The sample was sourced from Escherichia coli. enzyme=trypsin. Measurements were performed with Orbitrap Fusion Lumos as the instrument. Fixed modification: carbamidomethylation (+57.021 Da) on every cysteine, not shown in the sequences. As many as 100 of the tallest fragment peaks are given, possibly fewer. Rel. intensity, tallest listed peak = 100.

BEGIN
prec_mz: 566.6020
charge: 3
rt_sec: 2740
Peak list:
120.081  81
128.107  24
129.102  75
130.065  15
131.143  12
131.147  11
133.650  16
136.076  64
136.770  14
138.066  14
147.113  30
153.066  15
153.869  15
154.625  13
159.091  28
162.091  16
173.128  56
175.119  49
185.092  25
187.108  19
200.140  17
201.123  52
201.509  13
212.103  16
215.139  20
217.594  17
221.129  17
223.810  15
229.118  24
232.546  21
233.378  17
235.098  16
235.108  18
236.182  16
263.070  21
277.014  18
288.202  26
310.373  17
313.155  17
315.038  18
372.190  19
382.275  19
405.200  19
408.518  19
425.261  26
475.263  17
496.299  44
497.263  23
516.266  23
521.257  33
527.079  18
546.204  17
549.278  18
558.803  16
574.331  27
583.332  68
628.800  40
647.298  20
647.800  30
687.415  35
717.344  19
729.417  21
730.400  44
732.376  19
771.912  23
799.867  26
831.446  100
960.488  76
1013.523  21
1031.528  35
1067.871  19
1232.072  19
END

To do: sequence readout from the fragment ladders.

The precursor has m/z 566.6020 and charge 3+, which gives a neutral mass of 1696.784 Da.

In the y series, reading runs from the C-terminus and begins at water plus a proton (19.018):
y1 175.119: +156.101 = R
y2 288.202: +113.083 = L/I
y3 425.261: +137.059 = H
y4 496.299: +71.038 = A
y5 583.332: +87.033 = S
y6 730.400: +147.068 = F
y7 831.446: +101.046 = T
y8 960.488: +129.042 = E
y9 1031.528: +71.040 = A
Beyond the last y ion, up to the whole peptide (MH+): 666.26 = a gap, not read here

Together the steps give {666.26}AETFSAHLR, with each open stretch written as its mass. Each L may be isoleucine.

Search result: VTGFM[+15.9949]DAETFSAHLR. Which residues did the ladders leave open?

Gap 666.26 -> VTGFM[+15.9949]D (666.268)
Calculated mass 1696.788 Da; observed 1696.784 Da.

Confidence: 99%
Matched peaks: 120.081 -> immonium F | 173.128 -> a2+ | 175.119 -> y1+ | 201.123 -> b2+ | 288.202 -> y2+ | 425.261 -> y3+ | 496.299 -> y4+ | 516.266 -> y9++ | 583.332 -> y5+ | 647.298 -> y11++ | 647.800 -> y11++ M+1 | 730.400 -> y6+ | 799.867 -> y14++ | 831.446 -> y7+ | 960.488 -> y8+ | 1013.523 -> y9-H2O+ | 1031.528 -> y9+